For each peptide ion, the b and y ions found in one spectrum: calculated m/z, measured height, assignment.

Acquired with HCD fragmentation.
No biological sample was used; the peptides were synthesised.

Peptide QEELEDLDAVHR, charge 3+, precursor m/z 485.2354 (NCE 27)
156.593 [0.050] "y2++",
175.119 [0.250] "y1",
206.127 [0.060] "y3++",
241.645 [0.210] "y4++",
258.108 [0.090] "b2",
299.159 [0.250] "y5++",
312.178 [0.450] "y2",
355.701 [0.320] "y6++",
387.151 [0.050] "b3",
411.246 [0.450] "y3",
413.214 [0.480] "y7++",
477.736 [0.660] "y8++",
482.283 [0.610] "y4",
500.235 [0.050] "b4",
534.278 [0.460] "y9++",
597.310 [1.000] "y5",
598.799 [0.210] "y10++",
629.278 [0.040] "b5",
640.294 [0.010] "b11++",
663.320 [0.050] "y11++",
710.394 [0.140] "y6",
744.305 [0.150] "b6",
825.421 [0.190] "y7",
857.389 [0.010] "b7",
972.416 [0.020] "b8"

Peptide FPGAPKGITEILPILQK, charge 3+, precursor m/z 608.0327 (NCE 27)
147.113 [0.060] "y1",
245.128 [0.110] "b2",
275.171 [0.050] "y2",
299.700 [0.170] "y5++",
302.150 [0.020] "b3",
356.242 [0.070] "y6++",
373.187 [0.080] "b4",
384.724 [0.010] "b8++",
388.255 [0.070] "y3",
435.248 [0.030] "b9++",
499.769 [0.160] "b10++",
501.340 [0.020] "y4",
527.829 [0.020] "y9++",
556.311 [0.280] "b11++",
598.392 [1.000] "y5",
612.853 [0.120] "b12++",
661.379 [0.020] "b13++",
711.476 [0.250] "y6",
717.921 [0.020] "b14++",
725.456 [0.170] "y13++",
760.974 [0.030] "y14++",
768.440 [0.060] "b8",
774.463 [0.010] "b15++",
789.485 [0.410] "y15++",
824.560 [0.130] "y7",
838.011 [0.170] "y16++",
869.488 [0.020] "b9",
953.603 [0.060] "y8",
998.531 [0.140] "b10",
1054.651 [0.050] "y9",
1111.615 [0.130] "b11",
1224.699 [0.050] "b12"

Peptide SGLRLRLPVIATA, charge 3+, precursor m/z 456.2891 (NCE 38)
145.061 [0.010] "b2",
191.103 [0.360] "y2",
258.145 [0.020] "b3",
342.219 [0.190] "b6++",
398.761 [0.130] "b7++",
414.246 [0.040] "b4",
447.288 [0.160] "b8++",
496.822 [1.000] "b9++",
553.364 [0.830] "b10++",
588.882 [0.360] "b11++",
639.406 [0.050] "b12++",
893.568 [0.020] "b8",
992.636 [0.050] "b9",
1105.720 [0.030] "b10"

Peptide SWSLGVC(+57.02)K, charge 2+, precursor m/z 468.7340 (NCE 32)
147.113 [0.040] "y1",
274.119 [0.400] "b2",
307.143 [0.650] "y2",
361.151 [0.050] "b3",
406.212 [0.080] "y3",
463.233 [0.400] "y4",
576.317 [0.190] "y5",
663.349 [1.000] "y6",
849.429 [0.010] "y7"

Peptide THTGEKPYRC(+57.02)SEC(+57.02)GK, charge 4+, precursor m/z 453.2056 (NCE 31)
147.113 [0.080] "y1",
204.134 [0.080] "y2",
239.114 [0.310] "b2",
340.162 [0.060] "b3",
364.165 [0.090] "y3",
386.167 [0.280] "y9+++",
397.183 [0.040] "b4",
428.866 [0.030] "y10+++",
482.886 [0.020] "b12+++",
490.887 [0.050] "y12+++",
493.208 [0.040] "y4",
524.570 [0.370] "y13+++",
526.226 [0.120] "b5",
530.221 [0.180] "y8++",
570.256 [0.140] "y14+++",
578.747 [1.000] "y9++",
580.240 [0.070] "y5",
642.795 [0.040] "y10++",
654.321 [0.030] "b6",
659.304 [0.020] "b11++",
707.316 [0.030] "y11++",
735.827 [0.030] "y12++",
740.270 [0.020] "y6",
786.351 [0.020] "y13++",
896.371 [0.020] "y7"

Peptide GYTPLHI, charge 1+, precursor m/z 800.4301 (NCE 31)
221.092 [0.070] "b2",
269.161 [1.000] "y2",
322.140 [0.090] "b3",
382.245 [0.070] "y3",
419.193 [0.020] "b4",
479.298 [0.560] "y4",
532.277 [0.040] "b5",
580.345 [0.090] "y5",
669.336 [0.170] "b6"

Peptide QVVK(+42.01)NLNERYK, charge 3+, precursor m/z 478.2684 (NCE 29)
147.113 [0.100] "y1",
228.134 [0.070] "b2",
233.642 [0.020] "y3++",
310.176 [0.080] "y2",
327.203 [0.020] "b3",
355.185 [0.030] "y5++",
411.727 [0.100] "y6++",
466.277 [0.080] "y3",
468.749 [0.370] "y7++",
553.801 [1.000] "y8++",
595.320 [0.200] "y4",
603.336 [0.860] "y9++",
643.846 [0.030] "b10++",
652.870 [0.080] "y10++",
709.363 [0.430] "y5",
822.447 [0.140] "y6",
936.490 [0.240] "y7"

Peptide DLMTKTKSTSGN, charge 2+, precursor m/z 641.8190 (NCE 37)
133.061 [0.430] "y1",
190.082 [0.190] "y2",
229.118 [1.000] "b2",
277.114 [0.130] "y3",
360.159 [0.160] "b3",
378.162 [0.050] "y4",
411.719 [0.050] "y8++",
453.242 [0.040] "b8++",
461.206 [0.090] "b4",
462.243 [0.180] "y9++",
465.194 [0.070] "y5",
527.763 [0.130] "y10++",
575.792 [0.030] "b11++",
584.306 [0.050] "y11++",
589.301 [0.030] "b5",
593.289 [0.180] "y6",
690.349 [0.100] "b6",
694.337 [0.360] "y7",
818.444 [0.020] "b7",
822.432 [0.280] "y8",
905.476 [0.080] "b8",
923.479 [0.340] "y9",
1054.520 [0.120] "y10"

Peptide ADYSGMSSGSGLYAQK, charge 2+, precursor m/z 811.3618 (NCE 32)
147.113 [0.150] "y1",
187.071 [0.130] "b2",
275.171 [0.160] "y2",
346.208 [0.450] "y3",
350.135 [0.180] "b3",
437.167 [0.100] "b4",
494.188 [0.110] "b5",
499.251 [0.010] "y10++",
509.272 [0.440] "y4",
622.356 [0.060] "y5",
625.229 [0.080] "b6",
679.377 [0.180] "y6",
712.261 [0.030] "b7",
718.330 [0.020] "y14++",
766.409 [0.150] "y7",
799.293 [0.010] "b8",
823.431 [0.420] "y8",
910.463 [0.560] "y9",
997.495 [1.000] "y10",
1113.452 [0.010] "b12",
1128.535 [0.230] "y11",
1185.557 [0.500] "y12",
1272.589 [0.330] "y13",
1435.652 [0.020] "y14"

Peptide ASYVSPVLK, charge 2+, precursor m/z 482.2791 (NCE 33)
147.113 [0.260] "y1",
159.076 [0.170] "b2",
260.197 [0.490] "y2",
322.140 [0.070] "b3",
359.265 [0.070] "y3",
403.245 [0.010] "y7++",
456.318 [0.570] "y4",
543.350 [1.000] "y5",
642.419 [0.590] "y6",
704.361 [0.010] "b7",
805.482 [0.230] "y7",
817.445 [0.020] "b8",
892.514 [0.060] "y8"

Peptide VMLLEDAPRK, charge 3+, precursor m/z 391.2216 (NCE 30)
147.113 [0.040] "y1",
200.637 [0.030] "y3++",
231.116 [0.140] "b2",
236.156 [0.080] "y4++",
293.669 [0.010] "y5++",
303.214 [0.020] "y2",
344.200 [0.040] "b3",
358.190 [0.040] "y6++",
400.267 [0.240] "y3",
414.732 [0.290] "y7++",
471.304 [0.450] "y4",
536.795 [0.050] "y9++",
586.327 [0.510] "b5",
701.354 [0.020] "b6",
715.373 [1.000] "y6",
828.457 [0.550] "y7",
941.541 [0.060] "y8"

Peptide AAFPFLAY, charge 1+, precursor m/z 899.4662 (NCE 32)
182.081 [0.190] "y1",
253.118 [0.270] "y2",
290.150 [0.380] "b3",
366.202 [0.200] "y3",
387.203 [0.750] "b4",
513.271 [0.100] "y4",
534.271 [0.420] "b5",
610.324 [1.000] "y5",
647.355 [0.480] "b6",
718.392 [0.150] "b7",
757.392 [0.220] "y6"